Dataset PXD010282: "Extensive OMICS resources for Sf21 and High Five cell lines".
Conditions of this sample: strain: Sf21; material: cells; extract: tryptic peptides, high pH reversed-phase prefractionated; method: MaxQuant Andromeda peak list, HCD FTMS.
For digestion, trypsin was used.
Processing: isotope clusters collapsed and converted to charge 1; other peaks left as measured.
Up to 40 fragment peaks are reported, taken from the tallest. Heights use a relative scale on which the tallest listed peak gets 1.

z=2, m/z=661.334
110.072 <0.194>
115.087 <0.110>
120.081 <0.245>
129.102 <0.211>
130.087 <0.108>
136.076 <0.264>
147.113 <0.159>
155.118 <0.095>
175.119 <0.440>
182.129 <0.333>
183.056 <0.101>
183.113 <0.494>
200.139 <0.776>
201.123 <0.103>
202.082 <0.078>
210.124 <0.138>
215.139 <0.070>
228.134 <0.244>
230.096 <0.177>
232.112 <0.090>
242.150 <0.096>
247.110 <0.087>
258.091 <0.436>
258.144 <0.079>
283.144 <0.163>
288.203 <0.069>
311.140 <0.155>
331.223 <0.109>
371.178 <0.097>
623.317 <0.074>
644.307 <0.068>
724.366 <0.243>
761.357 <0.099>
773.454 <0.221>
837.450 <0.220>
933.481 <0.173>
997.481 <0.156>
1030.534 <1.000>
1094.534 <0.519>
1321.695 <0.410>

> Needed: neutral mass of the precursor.
1320.653 Da, i.e. (m/z − 1.00728) × 2.

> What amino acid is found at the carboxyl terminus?
Arginine (R).

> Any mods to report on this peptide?
Yes. To report: carbamidomethylation on C4 and oxidation on M8.

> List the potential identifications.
{"QVPC[Carbamidomethyl]ITSM[Oxidation]LTR": "confident"}

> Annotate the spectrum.
175.119 is y1+; 200.139 is a2+; 210.124 is b2-H2O+; 228.134 is b2+; 371.178 is internal PC[Carbamidomethyl]I; 623.317 is y5+; 724.366 is y6+; 773.454 is y7-CH4SO+; 837.450 is y7+; 933.481 is y8-CH4SO+; 997.481 is y8+; 1030.534 is y9-CH4SO+; 1094.534 is y9+